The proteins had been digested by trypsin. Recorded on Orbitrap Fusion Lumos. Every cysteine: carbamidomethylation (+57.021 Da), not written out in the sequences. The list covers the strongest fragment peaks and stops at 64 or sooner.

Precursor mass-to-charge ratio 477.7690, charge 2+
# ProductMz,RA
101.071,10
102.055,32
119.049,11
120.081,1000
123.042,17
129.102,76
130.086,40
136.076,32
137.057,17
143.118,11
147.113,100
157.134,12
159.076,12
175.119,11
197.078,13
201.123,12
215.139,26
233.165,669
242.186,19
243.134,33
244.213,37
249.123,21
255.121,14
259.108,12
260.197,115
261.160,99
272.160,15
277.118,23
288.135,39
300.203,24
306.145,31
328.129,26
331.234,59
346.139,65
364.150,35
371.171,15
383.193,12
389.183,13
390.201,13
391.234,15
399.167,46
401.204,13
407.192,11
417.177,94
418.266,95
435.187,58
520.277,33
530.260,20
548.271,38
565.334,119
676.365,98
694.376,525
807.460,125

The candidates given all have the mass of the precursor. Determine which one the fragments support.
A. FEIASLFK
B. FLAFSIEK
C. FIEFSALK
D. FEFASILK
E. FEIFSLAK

Result: C, FIEFSALK. Series b and y, matched ions: 6 for A, 4 for B, 9 for C, 4 for D and 7 for E.

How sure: almost certain
Matched peaks:
- immonium F, 120.081
- a2, 233.165
- y6, 694.376
- y7, 807.460
- y5, 565.334
- y2, 260.197
- y1, 147.113
- b2, 261.160
- y6-H2O, 676.365
- y4, 418.266
- y1-H2O, 129.102
- internal-EFS-H2O, 346.139
- y3, 331.234
- internal-EFSA, 435.187
- y1-NH3, 130.086
- internal-FSA-H2O, 288.135
- internal-EFS, 364.150
- internal-IE, 243.134
- immonium E, 102.055
- internal-FSA, 306.145
- internal-IE-CO, 215.139
- internal-EF, 277.118
- internal-EF-CO, 249.123
- y2-H2O, 242.186
- internal-SAL, 272.160
- b3, 390.201
- internal-SA, 159.076
- y4-NH3²⁺, 201.123
- internal-EF-H2O, 259.108